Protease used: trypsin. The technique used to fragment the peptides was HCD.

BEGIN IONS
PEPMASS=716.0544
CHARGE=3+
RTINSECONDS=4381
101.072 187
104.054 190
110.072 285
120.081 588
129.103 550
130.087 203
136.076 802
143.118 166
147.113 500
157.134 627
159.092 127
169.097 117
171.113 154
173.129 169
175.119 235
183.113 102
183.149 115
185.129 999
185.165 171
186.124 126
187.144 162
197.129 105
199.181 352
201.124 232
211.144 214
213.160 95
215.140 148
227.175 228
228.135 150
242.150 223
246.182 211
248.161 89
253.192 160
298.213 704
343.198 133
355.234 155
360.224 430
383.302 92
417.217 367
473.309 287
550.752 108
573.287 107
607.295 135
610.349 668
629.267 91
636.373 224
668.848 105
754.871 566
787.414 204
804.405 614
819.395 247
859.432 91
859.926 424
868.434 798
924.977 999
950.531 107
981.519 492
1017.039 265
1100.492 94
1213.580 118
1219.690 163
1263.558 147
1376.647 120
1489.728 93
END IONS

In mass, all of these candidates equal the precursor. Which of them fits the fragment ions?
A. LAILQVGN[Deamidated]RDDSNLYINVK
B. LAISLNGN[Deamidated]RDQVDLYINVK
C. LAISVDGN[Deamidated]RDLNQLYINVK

A fits best. For the b and y ions, the match counts are 15 for A, 10 for B and 12 for C.

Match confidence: 98%
What each peak is: 101.072 -> immonium Q | 129.103 -> y1-H2O | 130.087 -> y1-NH3 | 136.076 -> immonium Y | 147.113 -> y1 | 157.134 -> a2 | 185.129 -> b2 | 199.181 -> int IL-CO | 227.175 -> int IL | 228.135 -> int QV | 242.150 -> int LQ | 246.182 -> y2 | 298.213 -> b3 | 343.198 -> y3-NH3 | 355.234 -> int ILQ | 360.224 -> y3 | 473.309 -> y4 | 636.373 -> y5 | 668.848 -> y11++ | 754.871 -> y13++ | 804.405 -> y14++ | 859.432 -> y15-H2O++ | 859.926 -> y15-NH3++ | 868.434 -> y15++ | 924.977 -> y16++ | 950.531 -> y8 | 981.519 -> y17++ | 1017.039 -> y18++